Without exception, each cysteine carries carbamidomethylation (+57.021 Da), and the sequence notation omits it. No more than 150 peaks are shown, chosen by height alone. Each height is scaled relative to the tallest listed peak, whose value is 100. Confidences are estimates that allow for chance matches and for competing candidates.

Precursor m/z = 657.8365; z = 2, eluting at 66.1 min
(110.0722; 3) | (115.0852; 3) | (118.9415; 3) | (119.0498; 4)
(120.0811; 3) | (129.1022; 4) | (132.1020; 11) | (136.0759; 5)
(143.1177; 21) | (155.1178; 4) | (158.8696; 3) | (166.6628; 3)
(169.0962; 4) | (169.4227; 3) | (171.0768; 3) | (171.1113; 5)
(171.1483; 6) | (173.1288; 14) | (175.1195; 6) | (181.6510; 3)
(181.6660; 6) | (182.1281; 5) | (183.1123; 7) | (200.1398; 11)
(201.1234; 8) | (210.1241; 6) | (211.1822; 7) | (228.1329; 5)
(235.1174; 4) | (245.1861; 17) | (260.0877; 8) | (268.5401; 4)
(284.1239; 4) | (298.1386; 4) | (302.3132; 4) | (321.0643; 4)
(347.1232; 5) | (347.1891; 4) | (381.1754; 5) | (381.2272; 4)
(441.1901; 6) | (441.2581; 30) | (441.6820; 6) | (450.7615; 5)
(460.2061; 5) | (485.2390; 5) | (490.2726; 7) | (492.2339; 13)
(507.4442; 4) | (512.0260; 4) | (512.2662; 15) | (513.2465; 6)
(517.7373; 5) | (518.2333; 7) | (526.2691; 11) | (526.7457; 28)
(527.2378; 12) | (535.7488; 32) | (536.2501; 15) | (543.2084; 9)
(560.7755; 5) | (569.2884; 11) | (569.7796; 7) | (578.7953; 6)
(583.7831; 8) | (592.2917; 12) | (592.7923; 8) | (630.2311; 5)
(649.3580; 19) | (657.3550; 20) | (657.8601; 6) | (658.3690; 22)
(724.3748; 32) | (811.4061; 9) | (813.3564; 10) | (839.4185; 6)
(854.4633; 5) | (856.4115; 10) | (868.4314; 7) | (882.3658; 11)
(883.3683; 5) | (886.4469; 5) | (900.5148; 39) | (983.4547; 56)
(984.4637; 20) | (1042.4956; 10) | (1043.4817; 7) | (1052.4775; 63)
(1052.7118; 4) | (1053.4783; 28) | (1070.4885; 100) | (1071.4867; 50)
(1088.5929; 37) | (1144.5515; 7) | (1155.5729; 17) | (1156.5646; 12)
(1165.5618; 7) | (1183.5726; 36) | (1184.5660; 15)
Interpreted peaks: 132.10 y1+; 245.19 y2+; 1144.55 y11+; 171.11 b2+; 441.26 b4+; 724.37 b7+; 811.41 b8+; 868.43 b9+; 983.45 b10+; 492.23 b10++; 1070.49 b11+; 535.75 b11++; 1183.57 b12+; 592.29 b12++; 856.41 y9-H2O+; 1052.48 b11-H2O+; 526.75 b11-H2O++; 527.24 b11-NH3++; 1165.56 b12-H2O+; 143.12 a2+; 1042.50 a11+; 1155.57 a12+; 173.13 int(SL-CO); 183.11 int(SL-H2O); 200.14 int(LN-CO); 201.12 int(SL); 228.13 int(LN); 260.09 int(SGD); 284.12 int(PGE); 347.12 int(SGDS); 543.21 int(PGESGD); 536.25 b11++ 13C; 592.79 b12++ 13C; 984.46 b10+ 13C; 1053.48 b11-H2O+ 13C; 1071.49 b11+ 13C; 1184.57 b12+ 13C
Best hit: GLNRPGESGDSLI (99%)
Modifications: none
Error: +0.7 ppm
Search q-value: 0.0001
Precursor neutral mass: 1313.658 Da

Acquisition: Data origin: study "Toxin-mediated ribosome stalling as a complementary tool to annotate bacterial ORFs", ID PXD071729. The sample under study is from Mycobacterium tuberculosis H37Rv. The peptides result from digestion with trypsin. Run on Orbitrap Eclipse.